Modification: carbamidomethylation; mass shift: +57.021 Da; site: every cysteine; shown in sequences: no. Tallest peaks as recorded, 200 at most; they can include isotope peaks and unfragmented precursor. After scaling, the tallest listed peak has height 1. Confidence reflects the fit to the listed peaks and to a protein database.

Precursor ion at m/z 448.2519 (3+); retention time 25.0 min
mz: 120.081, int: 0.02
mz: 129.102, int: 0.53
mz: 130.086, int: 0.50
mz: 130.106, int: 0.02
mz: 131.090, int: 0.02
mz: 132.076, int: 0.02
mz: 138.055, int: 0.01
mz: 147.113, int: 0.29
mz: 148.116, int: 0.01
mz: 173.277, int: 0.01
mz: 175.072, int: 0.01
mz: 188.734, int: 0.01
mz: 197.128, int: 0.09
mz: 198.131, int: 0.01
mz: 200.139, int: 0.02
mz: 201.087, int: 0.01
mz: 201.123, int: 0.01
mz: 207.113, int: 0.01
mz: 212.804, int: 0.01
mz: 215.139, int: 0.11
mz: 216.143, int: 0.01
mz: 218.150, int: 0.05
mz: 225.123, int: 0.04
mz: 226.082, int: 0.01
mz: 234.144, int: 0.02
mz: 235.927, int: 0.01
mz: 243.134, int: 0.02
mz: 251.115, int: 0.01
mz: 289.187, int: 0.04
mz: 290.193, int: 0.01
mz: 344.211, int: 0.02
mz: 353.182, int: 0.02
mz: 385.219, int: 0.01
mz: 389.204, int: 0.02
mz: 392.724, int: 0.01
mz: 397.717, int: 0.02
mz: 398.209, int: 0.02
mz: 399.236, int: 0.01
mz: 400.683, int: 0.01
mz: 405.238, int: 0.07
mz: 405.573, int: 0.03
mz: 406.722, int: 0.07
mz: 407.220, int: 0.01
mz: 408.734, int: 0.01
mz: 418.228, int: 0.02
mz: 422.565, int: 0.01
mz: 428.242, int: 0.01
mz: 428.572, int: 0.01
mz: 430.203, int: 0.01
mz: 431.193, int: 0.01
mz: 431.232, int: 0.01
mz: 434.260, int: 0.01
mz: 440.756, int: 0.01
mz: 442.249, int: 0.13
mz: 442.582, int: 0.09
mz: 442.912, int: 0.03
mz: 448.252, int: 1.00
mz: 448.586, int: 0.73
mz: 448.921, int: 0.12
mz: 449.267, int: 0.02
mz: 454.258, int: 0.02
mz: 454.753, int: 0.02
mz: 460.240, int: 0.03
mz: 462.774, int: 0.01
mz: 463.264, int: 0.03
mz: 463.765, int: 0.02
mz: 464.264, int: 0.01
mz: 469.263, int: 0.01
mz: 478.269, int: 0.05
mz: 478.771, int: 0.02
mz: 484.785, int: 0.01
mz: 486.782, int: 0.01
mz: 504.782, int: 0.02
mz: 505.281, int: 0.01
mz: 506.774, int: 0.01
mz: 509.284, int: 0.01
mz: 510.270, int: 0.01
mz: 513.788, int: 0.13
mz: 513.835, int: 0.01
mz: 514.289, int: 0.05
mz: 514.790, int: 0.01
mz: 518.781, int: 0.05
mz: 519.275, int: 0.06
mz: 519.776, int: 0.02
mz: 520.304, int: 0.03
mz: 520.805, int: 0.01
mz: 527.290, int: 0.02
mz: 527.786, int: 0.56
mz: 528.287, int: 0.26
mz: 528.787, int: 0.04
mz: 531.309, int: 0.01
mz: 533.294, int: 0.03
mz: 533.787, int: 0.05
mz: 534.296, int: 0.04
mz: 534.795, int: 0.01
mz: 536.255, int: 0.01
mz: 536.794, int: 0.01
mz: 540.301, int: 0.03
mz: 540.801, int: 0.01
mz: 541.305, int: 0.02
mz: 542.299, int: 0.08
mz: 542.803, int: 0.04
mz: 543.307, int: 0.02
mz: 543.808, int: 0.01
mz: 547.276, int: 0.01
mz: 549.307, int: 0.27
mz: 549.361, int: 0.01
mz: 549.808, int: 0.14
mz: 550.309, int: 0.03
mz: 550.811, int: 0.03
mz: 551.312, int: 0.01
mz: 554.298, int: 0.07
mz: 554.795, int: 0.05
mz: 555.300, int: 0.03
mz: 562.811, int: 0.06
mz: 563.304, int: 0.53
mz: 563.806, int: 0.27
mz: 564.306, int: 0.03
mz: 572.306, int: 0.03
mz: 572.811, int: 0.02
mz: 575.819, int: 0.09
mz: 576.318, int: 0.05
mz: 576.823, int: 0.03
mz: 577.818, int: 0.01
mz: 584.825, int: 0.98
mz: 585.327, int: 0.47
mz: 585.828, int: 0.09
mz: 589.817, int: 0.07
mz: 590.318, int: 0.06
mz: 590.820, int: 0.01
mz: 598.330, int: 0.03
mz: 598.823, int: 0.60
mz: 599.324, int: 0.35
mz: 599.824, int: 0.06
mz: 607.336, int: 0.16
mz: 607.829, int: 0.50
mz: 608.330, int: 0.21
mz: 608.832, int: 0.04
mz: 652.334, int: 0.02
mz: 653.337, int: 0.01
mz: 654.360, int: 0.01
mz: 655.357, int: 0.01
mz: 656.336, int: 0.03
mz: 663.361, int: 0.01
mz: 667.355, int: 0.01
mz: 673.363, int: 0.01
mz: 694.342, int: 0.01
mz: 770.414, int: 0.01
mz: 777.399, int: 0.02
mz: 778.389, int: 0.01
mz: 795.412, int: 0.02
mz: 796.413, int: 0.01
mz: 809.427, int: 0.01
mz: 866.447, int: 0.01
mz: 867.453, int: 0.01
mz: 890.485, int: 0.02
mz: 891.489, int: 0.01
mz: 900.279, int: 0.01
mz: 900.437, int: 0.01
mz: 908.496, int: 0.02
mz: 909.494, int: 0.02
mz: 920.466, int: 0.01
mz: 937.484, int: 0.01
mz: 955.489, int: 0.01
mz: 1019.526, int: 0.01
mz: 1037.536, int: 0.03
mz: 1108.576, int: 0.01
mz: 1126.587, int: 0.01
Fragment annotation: 448.252 (parent+++); 448.586 (parent+++ isotope); 598.823 (b10++); 527.786 (b8++); 563.304 (b9++); 129.102 (y1-H2O); 130.086 (y1-NH3); 599.324 (b10++ isotope); 147.113 (y1); 563.806 (b9++ isotope); 528.287 (b8++ isotope); 442.249 (parent-H2O+++); 448.921 (parent+++ 2nd isotope); 215.139 (a2); 442.582 (parent-H2O+++ isotope); 542.299 (y9-NH3++); 406.722 (b6++); 405.238 (y10+++); 589.817 (b10-H2O++); 554.298 (b9-H2O++); 519.275 (b8-NH3++); 590.318 (b10-H2O++ isotope); 599.824 (b10++ 2nd isotope); 478.269 (y8-NH3++); 518.781 (b8-H2O++); 218.150 (y2); 554.795 (b9-H2O++ isotope); 289.187 (y3); 528.787 (b8++ 2nd isotope); 225.123 (b2-H2O); 542.803 (y9-NH3++ isotope); 463.264 (b7++); 555.300 (b9-H2O++ 2nd isotope); 564.306 (b9++ 2nd isotope); 405.573 (y10+++ isotope); 656.336 (b5); 1037.536 (b8-NH3); 130.106 (y1-H2O isotope); 398.209 (b6-NH3++); 243.134 (b2); 131.090 (y1-NH3 isotope); 454.258 (b7-H2O++); 519.776 (b8-NH3++ isotope); 478.771 (y8-NH3++ isotope); 353.182 (b3-H2O); 200.139 (y2-H2O); 908.496 (b7-NH3); 463.765 (b7++ isotope); 795.412 (b6-NH3); 397.717 (b6-H2O++); 543.307 (y9-NH3++ 2nd isotope); 344.211 (y6++); 418.228 (y4); 527.290 (b4); 454.753 (b7-NH3++); 201.123 (y2-NH3); 407.220 (b6++ isotope); 510.270 (b4-NH3); 509.284 (b4-H2O); 531.309 (y5); 796.413 (b6-NH3 isotope); 486.782 (y8++); 464.264 (b7++ 2nd isotope); 1108.576 (b9-NH3); 148.116 (y1 isotope); 408.734 (y7++); 201.087 (internal EA); 399.236 (internal ERL); 590.820 (b10-H2O++ 2nd isotope); 543.808 (y9-NH3++ 3rd isotope); 216.143 (a2 isotope); 290.193 (y3 isotope)
Leading candidate: ELQRERLEAAK, 0.99
PTMs: none; Calculated mass: 1341.7365 Da; Share of listed intensity explained: 63%; Bond coverage: 10 of 10; From protein: Coatomer subunit delta (LOC113505136, A0A7E5WRU4); Position in protein: 165-175; Organism: Trichoplusia ni; Neutral mass: 1341.734 Da; Stretches of unproven order: none

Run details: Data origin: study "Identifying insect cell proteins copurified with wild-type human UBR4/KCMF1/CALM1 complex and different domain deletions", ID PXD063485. This one is from Trichoplusia ni. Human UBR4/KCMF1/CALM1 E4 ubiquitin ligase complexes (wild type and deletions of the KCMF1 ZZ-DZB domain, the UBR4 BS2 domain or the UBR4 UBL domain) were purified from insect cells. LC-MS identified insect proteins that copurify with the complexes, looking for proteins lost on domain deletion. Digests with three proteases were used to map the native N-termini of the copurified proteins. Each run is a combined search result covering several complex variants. Experimental condition: strain: High Five cells; material: purified recombinant human UBR4/KCMF1/CALM1 complex with copurified insect proteins; extract: HisTrap affinity and size-exclusion purification. The peptides result from digestion with trypsin. The measurements used Orbitrap Exploris 480 as the mass spectrometer and HCD for fragmentation.